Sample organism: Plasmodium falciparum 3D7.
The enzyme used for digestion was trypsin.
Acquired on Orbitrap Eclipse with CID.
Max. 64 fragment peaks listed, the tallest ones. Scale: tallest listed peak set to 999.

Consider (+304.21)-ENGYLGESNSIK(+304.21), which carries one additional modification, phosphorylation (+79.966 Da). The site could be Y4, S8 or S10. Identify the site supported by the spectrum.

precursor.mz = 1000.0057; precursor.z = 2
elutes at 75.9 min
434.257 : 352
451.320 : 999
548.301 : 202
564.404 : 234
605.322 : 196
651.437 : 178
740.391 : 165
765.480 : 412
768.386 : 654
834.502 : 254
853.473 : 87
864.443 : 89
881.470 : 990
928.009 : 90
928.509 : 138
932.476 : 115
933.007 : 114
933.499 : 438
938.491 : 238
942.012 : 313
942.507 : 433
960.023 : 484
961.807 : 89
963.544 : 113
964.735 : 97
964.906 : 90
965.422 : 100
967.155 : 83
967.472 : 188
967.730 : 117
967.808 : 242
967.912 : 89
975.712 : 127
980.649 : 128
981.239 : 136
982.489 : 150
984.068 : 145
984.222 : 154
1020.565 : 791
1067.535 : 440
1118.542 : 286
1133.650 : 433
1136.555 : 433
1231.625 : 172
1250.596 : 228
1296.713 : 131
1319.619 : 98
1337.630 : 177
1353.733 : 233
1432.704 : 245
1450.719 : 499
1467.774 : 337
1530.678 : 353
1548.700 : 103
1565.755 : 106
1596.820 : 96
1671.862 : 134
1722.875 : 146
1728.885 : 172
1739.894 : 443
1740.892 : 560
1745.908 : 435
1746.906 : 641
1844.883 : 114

Modification site S8, peptide (+304.21)-ENGYLGES(+79.97)NSIK(+304.21). S8 accounts for y3 at 651.437 and y4 at 765.480, which S10 cannot do. S8 accounts for b4 at 768.386, b5 at 881.470 and b7 at 1067.535, which Y4 cannot do.

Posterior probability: 95%
Peaks accounted for: 451.320 = y1, 564.404 = y2, 651.437 = y3, 765.480 = y4, 932.476 = y5, 1118.542 = y7, 1231.625 = y8, 1565.755 = y11, 434.257 = b1, 548.301 = b2, 605.322 = b3, 768.386 = b4, 881.470 = b5, 938.491 = b6, 1067.535 = b7, 1548.700 = b11, 834.502 = y5-H3PO4, 963.544 = y6-H3PO4, 1020.565 = y7-H3PO4, 1133.650 = y8-H3PO4, 1296.713 = y9-H3PO4, 1353.733 = y10-H3PO4, 1467.774 = y11-H3PO4, 864.443 = b5-NH3, 1136.555 = b8-H3PO4, 1250.596 = b9-H3PO4, 1337.630 = b10-H3PO4, 1450.719 = b11-H3PO4, 1530.678 = b11-H2O, 740.391 = a4, 853.473 = a5